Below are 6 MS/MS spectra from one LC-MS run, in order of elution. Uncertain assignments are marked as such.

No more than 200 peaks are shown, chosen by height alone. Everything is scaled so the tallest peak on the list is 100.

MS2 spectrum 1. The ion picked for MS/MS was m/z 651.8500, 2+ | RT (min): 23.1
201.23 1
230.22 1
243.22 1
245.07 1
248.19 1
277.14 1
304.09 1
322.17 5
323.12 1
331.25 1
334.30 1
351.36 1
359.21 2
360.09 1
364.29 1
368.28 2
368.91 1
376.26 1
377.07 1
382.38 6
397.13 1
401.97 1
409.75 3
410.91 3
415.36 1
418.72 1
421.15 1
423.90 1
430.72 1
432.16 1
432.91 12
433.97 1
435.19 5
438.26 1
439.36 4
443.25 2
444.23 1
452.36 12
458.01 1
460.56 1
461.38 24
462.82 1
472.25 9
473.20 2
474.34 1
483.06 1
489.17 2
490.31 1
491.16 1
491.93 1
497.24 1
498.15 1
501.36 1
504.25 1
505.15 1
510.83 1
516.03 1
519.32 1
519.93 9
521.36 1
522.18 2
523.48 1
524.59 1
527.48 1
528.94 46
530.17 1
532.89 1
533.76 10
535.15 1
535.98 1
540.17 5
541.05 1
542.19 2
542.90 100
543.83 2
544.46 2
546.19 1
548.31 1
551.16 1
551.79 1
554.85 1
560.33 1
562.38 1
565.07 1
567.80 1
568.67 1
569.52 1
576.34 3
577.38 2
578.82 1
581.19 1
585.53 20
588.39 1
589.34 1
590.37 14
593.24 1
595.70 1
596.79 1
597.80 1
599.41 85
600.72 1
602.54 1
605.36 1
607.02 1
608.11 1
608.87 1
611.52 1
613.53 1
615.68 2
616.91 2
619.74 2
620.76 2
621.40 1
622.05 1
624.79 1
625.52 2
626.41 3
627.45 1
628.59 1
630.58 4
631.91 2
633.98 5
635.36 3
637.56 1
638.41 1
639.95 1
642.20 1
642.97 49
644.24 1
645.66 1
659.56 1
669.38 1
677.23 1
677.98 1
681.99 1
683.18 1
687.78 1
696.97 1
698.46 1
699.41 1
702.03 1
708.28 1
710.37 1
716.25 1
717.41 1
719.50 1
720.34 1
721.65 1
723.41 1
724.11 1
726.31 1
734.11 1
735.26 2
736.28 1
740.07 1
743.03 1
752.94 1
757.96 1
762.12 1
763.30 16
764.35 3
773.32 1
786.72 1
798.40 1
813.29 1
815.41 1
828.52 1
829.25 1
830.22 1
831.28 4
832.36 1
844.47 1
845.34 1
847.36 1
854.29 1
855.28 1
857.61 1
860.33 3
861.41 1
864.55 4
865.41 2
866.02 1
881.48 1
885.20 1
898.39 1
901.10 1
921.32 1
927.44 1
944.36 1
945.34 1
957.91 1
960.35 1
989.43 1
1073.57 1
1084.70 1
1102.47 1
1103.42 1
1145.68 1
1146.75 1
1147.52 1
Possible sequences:
1. [TMT6plex]-ELPGHTGYLS, 99%
Calculated mass: 1301.6819 Da; Bond coverage: 8 of 9; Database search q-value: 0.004; Termini: one end was not made by the enzyme
Fragment matches:
| m/z | ion |
|---|---|
| 439.36 | y4 |
| 540.17 | y5 |
| 831.28 | y8 |
| 359.21 | b1 |
| 472.25 | b2 |
| 626.41 | b4 |
| 763.30 | b5 |
| 864.55 | b6 |
| 432.91 | b6^2 |
| 461.38 | b7^2 |
| 542.90 | b8^2 |
| 599.41 | b9^2 |
| 522.18 | y5-H2O |
| 452.36 | b7-H2O^2 |
| 533.76 | b8-H2O^2 |
| 590.37 | b9-H2O^2 |
| 642.97 | prec-H2O^2 |
| 360.09 | b1 iso1 |
| 473.20 | b2 iso1 |
| 541.05 | y5 iso1 |
| 627.45 | b4 iso1 |
| 764.35 | b5 iso1 |
| 832.36 | y8 iso1 |
| 865.41 | b6 iso1 |

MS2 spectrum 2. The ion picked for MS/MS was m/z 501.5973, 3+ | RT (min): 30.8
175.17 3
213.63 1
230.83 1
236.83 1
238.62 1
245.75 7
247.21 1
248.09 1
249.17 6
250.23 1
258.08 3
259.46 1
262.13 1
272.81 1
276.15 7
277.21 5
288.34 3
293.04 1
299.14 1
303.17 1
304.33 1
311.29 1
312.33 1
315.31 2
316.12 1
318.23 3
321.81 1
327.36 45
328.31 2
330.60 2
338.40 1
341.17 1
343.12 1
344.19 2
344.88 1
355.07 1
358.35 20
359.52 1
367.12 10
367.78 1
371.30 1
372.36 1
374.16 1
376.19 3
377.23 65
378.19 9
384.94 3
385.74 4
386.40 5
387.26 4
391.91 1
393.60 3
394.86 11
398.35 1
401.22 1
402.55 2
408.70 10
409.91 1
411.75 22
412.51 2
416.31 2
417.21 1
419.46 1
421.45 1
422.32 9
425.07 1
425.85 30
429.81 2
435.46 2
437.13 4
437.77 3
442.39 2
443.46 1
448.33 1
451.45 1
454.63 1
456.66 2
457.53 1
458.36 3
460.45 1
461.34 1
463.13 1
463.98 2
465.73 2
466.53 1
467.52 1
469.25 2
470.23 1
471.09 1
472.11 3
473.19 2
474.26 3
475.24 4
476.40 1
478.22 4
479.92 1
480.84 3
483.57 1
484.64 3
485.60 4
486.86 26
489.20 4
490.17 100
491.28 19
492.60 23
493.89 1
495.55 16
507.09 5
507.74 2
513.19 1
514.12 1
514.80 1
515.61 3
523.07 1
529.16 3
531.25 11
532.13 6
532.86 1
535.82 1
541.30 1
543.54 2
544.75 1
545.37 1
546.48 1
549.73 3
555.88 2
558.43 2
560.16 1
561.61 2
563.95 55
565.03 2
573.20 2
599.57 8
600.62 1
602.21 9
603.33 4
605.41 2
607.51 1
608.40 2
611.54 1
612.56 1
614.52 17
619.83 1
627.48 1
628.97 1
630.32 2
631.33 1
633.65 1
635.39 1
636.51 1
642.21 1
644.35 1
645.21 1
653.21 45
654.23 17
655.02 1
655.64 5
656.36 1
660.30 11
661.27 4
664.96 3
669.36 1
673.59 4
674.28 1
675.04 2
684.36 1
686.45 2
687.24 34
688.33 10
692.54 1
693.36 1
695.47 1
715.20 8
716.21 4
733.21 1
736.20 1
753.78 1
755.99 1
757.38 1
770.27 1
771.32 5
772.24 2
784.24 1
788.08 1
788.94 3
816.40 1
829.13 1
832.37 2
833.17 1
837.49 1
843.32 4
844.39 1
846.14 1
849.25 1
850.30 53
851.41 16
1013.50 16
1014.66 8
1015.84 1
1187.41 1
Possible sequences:
1. [TMT6plex]-LDN[Deamidated]GGYYITTR, 98%
Calculated mass: 1501.7616 Da; Bond coverage: 8 of 10; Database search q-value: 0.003
Fragment matches:
| m/z | ion |
|---|---|
| 175.17 | y1 |
| 276.15 | y2 |
| 377.23 | y3 |
| 490.17 | y4 |
| 653.21 | y5 |
| 327.36 | y5^2 |
| 408.70 | y6^2 |
| 437.13 | y7^2 |
| 573.20 | b3 |
| 630.32 | b4 |
| 687.24 | b5 |
| 344.19 | b5^2 |
| 850.30 | b6 |
| 425.85 | b6^2 |
| 1013.50 | b7 |
| 563.95 | b8^2 |
| 614.52 | b9^2 |
| 258.08 | y2-H2O |
| 602.21 | a4 |
| 495.55 | prec-H2O^3 |
| 378.19 | y3 iso1 |
| 491.28 | y4 iso1 |
| 654.23 | y5 iso1 |
| 688.33 | b5 iso1 |
| 851.41 | b6 iso1 |
| 1014.66 | b7 iso1 |

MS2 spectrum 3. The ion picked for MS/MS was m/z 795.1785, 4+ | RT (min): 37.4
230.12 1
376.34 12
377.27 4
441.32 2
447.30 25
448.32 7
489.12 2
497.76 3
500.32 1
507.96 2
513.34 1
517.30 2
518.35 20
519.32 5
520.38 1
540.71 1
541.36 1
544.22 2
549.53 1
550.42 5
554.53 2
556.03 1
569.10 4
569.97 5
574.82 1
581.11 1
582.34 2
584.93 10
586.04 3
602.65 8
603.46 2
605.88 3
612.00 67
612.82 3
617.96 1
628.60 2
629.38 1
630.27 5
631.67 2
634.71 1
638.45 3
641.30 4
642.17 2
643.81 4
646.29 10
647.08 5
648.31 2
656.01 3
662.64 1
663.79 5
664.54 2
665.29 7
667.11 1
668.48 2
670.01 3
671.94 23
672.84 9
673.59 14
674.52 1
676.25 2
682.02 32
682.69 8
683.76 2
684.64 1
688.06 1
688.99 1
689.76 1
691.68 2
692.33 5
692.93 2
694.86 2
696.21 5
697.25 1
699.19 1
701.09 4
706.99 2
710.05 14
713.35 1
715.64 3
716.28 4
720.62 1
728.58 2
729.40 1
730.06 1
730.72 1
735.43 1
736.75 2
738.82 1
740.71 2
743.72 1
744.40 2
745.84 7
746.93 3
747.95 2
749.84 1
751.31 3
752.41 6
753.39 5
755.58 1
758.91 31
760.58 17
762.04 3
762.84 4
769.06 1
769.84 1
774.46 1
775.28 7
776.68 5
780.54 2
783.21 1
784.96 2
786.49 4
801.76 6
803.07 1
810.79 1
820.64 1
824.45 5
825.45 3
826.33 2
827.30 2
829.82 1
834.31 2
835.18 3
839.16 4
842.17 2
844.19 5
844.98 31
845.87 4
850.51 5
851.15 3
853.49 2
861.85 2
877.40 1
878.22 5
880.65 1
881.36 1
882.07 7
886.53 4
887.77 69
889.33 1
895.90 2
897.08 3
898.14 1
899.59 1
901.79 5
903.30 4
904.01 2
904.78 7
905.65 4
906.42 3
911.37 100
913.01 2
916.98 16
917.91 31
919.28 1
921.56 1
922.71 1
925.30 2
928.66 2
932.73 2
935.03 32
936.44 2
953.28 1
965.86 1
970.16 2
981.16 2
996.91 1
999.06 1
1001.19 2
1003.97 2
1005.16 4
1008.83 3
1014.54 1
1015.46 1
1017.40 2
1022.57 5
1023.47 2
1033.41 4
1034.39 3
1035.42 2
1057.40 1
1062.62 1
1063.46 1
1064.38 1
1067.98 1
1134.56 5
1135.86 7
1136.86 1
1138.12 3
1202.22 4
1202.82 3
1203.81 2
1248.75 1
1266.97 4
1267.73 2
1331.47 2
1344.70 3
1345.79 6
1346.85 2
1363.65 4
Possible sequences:
1. [TMT6plex]-VTRPQELDLTHQGQ[Deamidated]PITEEEQAAK[TMT6plex], 55%
2. [TMT6plex]-VTRPQELDLTHQGQPITEEEQAAK[TMT6plex] at M+1, 15%
3. [TMT6plex]-VTRPQELDLTHQ[Deamidated]GQPITEEEQAAK[TMT6plex], 15%
Fragment matches (top candidate):
| m/z | ion |
|---|---|
| 376.34 | y1 |
| 447.30 | y2 |
| 518.35 | y3 |
| 646.29 | y4 |
| 1033.41 | y7 |
| 1134.56 | y8 |
| 1344.70 | y10 |
| 916.98 | y22^3 |
| 584.93 | b8^2 |
| 760.58 | b11^2 |
| 917.91 | b14^2 |
| 612.00 | b14^3 |
| 682.02 | b16^3 |
| 758.91 | b18^3 |
| 844.98 | b20^3 |
| 887.77 | b21^3 |
| 911.37 | b22^3 |
| 935.03 | b23^3 |
| 710.05 | b17-H2O^3 or b17-NH3^3 |
| 377.27 | y1 iso1 |
| 448.32 | y2 iso1 |
| 519.32 | y3 iso1 |
| 1034.39 | y7 iso1 |

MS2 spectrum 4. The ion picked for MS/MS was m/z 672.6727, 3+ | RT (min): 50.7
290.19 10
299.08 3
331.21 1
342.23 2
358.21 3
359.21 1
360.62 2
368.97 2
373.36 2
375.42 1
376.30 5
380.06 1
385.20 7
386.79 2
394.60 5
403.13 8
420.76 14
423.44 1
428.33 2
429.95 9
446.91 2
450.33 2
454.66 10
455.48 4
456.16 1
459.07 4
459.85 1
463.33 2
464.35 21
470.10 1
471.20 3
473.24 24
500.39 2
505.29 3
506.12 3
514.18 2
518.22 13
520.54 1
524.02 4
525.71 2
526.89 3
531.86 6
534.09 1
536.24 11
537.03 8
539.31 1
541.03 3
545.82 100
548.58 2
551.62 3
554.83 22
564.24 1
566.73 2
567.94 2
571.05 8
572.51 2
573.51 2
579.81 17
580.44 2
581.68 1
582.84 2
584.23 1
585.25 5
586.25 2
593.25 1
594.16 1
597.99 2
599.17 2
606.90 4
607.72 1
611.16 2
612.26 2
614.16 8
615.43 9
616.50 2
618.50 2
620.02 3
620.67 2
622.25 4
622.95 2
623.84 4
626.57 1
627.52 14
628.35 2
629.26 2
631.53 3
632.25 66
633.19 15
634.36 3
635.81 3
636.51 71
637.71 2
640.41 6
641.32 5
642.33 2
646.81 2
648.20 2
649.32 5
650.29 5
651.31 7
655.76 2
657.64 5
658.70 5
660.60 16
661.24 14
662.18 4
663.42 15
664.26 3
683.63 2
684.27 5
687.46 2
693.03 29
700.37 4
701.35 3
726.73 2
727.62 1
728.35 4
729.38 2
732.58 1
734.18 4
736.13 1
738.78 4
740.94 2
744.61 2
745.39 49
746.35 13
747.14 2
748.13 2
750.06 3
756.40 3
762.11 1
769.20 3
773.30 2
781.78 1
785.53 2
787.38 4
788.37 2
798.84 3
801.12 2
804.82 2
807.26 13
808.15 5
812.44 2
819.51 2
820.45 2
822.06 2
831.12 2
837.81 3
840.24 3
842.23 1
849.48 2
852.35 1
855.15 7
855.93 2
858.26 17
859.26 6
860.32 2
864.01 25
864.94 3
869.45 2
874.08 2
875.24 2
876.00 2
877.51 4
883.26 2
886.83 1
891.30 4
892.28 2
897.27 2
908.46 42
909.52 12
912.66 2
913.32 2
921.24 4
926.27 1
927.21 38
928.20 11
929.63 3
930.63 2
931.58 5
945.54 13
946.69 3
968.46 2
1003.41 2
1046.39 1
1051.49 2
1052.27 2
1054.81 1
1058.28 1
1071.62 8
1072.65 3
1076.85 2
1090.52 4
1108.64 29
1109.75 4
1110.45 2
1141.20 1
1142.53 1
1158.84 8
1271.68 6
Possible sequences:
1. [TMT6plex]-QLNDSASYYLNDLDR, 99%
Calculated mass: 2014.9799 Da; Bond coverage: 11 of 14; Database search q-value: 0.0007; Termini: one end was not made by the enzyme
Fragment matches:
| m/z | ion |
|---|---|
| 290.19 | y2 |
| 403.13 | y3 |
| 518.22 | y4 |
| 632.25 | y5 |
| 745.39 | y6 |
| 908.46 | y7 |
| 454.66 | y7^2 |
| 536.24 | y8^2 |
| 579.81 | y9^2 |
| 615.43 | y10^2 |
| 358.21 | b1 |
| 700.37 | b4 |
| 787.38 | b5 |
| 429.95 | b6^2 |
| 945.54 | b7 |
| 473.24 | b7^2 |
| 1108.64 | b8 |
| 554.83 | b8^2 |
| 1271.68 | b9 |
| 636.51 | b9^2 |
| 693.03 | b10^2 |
| 807.26 | b12^2 |
| 864.01 | b13^2 |
| 464.35 | b7-H2O^2 |
| 545.82 | b8-H2O^2 |
| 627.52 | b9-H2O^2 |
| 633.19 | y5 iso1 |
| 746.35 | y6 iso1 |
| 788.37 | b5 iso1 |
| 909.52 | y7 iso1 |
| 946.69 | b7 iso1 |
| 1109.75 | b8 iso1 |

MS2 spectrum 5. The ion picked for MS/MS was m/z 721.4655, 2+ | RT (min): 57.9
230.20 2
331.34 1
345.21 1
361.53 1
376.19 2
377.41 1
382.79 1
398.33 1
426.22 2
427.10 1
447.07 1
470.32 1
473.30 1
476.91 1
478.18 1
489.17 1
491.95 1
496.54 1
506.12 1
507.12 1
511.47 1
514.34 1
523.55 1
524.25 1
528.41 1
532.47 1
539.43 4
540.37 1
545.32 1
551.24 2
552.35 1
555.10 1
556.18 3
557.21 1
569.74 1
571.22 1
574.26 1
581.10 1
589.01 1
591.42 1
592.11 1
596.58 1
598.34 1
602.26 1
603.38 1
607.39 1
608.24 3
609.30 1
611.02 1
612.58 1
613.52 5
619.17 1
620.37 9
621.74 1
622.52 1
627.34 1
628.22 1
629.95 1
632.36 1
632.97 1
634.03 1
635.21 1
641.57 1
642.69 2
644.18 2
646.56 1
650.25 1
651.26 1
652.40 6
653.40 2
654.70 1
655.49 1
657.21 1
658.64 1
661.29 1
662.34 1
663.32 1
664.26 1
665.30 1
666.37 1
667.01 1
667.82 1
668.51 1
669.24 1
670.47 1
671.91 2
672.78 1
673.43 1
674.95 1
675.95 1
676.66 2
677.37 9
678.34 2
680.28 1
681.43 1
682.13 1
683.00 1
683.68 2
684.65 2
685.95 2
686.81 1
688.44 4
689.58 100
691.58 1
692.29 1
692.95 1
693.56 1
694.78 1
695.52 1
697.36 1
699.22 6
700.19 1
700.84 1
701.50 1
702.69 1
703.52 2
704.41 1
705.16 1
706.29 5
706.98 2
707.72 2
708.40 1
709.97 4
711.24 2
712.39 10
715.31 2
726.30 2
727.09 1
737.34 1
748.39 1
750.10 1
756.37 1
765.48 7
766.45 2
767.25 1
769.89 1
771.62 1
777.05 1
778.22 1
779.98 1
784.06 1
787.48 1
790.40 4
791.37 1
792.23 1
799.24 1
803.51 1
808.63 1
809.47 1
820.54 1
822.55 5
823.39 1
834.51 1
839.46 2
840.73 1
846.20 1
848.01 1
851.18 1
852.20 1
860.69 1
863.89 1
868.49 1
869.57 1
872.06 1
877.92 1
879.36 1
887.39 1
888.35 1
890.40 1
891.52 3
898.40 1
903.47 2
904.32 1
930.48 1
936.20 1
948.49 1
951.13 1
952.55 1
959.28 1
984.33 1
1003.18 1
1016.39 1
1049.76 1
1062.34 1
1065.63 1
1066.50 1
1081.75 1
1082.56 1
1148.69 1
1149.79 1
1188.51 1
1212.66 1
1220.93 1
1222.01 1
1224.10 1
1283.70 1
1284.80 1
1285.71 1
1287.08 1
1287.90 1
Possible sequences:
1. [TMT6plex]-PVIILGPM[Oxidation]K[TMT6plex], 99%
Calculated mass: 1440.9144 Da; Bond coverage: 5 of 8; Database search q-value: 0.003
Fragment matches:
| m/z | ion |
|---|---|
| 620.37 | y3 |
| 677.37 | y4 |
| 790.40 | y5 |
| 903.47 | y6 |
| 426.22 | b2 |
| 539.43 | b3 |
| 652.40 | b4 |
| 765.48 | b5 |
| 822.55 | b6 |
| 891.52 | a7 |
| 712.39 | prec-H2O^2 |
| 540.37 | b3 iso1 |
| 653.40 | b4 iso1 |
| 678.34 | y4 iso1 |
| 766.45 | b5 iso1 |
| 791.37 | y5 iso1 |
| 823.39 | b6 iso1 |
| 904.32 | y6 iso1 |

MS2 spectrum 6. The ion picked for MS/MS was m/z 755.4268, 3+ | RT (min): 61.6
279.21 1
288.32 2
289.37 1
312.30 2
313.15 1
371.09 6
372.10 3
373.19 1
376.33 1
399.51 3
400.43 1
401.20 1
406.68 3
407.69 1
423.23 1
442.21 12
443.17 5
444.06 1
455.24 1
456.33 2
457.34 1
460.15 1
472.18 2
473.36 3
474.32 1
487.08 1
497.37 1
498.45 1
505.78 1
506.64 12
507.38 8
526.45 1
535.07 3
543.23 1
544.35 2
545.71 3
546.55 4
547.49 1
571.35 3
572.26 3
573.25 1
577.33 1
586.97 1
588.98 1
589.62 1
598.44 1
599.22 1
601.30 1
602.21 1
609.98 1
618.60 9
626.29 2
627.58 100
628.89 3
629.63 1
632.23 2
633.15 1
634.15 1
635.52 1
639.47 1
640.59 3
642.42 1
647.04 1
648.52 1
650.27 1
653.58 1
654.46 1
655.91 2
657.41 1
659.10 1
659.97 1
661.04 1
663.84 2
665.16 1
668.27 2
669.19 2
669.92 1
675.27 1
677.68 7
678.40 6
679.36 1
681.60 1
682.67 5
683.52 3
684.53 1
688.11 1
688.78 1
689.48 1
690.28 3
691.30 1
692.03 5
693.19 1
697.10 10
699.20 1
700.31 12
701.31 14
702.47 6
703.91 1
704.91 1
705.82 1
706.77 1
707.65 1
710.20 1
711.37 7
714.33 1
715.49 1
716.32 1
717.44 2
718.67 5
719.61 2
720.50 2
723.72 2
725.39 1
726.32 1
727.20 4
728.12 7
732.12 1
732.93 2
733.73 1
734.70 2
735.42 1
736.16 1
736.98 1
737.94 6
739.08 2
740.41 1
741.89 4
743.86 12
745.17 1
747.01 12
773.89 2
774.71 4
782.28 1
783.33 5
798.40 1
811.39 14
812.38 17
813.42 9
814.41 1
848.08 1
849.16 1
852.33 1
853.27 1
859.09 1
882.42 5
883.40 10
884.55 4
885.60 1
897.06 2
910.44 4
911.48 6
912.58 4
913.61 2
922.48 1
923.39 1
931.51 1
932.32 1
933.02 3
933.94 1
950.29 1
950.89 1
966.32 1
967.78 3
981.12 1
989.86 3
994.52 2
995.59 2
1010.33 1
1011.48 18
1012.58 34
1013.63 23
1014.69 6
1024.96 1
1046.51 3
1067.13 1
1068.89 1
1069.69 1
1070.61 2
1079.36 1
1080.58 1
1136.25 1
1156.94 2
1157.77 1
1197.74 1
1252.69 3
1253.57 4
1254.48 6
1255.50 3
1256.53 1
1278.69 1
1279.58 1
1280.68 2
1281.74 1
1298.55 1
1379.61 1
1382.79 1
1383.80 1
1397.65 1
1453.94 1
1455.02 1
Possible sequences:
1. [TMT6plex]-ELVEPLTPSGEAPN[Deamidated]QALLR, 25%
2. [TMT6plex]-ELVEPLTPSGEAPNQ[Deamidated]ALLR, 25%
3. something else, 50%
Fragment matches (top candidate):
| m/z | ion |
|---|---|
| 812.38 | y7 |
| 406.68 | y7^2 |
| 883.40 | y8 |
| 442.21 | y8^2 |
| 1012.58 | y9 |
| 506.64 | y9^2 |
| 1253.57 | y12 |
| 627.58 | y12^2 |
| 677.68 | y13^2 |
| 571.35 | b3 |
| 700.31 | b4 |
| 910.44 | b6 |
| 1011.48 | b7 |
| 1252.69 | b10 |
| 882.42 | a6 |
| 813.42 | y7 iso1 |
| 884.55 | y8 iso1 |
| 1013.63 | y9 iso1 |

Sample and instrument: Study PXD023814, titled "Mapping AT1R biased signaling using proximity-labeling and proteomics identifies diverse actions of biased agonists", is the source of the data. The sample is from Homo sapiens. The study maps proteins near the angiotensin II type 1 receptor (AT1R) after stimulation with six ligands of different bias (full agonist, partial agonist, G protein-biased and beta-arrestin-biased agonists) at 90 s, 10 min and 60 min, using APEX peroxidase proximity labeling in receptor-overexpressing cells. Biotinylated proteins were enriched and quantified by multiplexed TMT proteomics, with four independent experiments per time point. Protein cleavage by trypsin. Precursor fragmentation: CID. The fragment scans are low resolution (about ±0.5 m/z).